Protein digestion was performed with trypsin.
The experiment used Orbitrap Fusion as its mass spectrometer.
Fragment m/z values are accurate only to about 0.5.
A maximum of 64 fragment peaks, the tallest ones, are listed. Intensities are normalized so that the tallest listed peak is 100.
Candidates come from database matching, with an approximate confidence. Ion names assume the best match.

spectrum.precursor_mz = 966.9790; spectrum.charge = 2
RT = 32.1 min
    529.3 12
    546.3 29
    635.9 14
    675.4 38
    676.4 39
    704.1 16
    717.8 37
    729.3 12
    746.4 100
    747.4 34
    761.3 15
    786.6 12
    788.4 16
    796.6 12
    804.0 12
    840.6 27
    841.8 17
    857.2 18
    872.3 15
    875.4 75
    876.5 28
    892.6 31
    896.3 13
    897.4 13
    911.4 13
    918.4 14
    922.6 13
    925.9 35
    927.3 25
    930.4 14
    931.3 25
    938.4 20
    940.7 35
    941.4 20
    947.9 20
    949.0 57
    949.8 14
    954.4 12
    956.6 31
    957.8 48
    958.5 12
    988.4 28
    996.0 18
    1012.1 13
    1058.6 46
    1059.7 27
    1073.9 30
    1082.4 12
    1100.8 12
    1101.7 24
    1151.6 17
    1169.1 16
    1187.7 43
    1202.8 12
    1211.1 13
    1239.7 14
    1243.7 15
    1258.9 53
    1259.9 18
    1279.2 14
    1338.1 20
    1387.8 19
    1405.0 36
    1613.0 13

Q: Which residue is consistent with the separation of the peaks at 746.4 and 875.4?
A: The residue mass of glutamate (E) is 129.0, which matches the gap of 129.0.

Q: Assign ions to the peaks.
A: 529.3 [b5 or y4-NH3], 546.3 [y4], 675.4 [y5], 746.4 [y6], 747.4 [y6 isotope], 875.4 [y7], 876.5 [y7 isotope], 957.8 [p-H2O++], 988.4 [y8], 1058.6 [b10], 1059.7 [b10 isotope], 1101.7 [y9], 1187.7 [b11], 1202.8 [y10], 1387.8 [b13]

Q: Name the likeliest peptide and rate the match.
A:
#1 SSQLLSDTLLEAEQNER (0.99)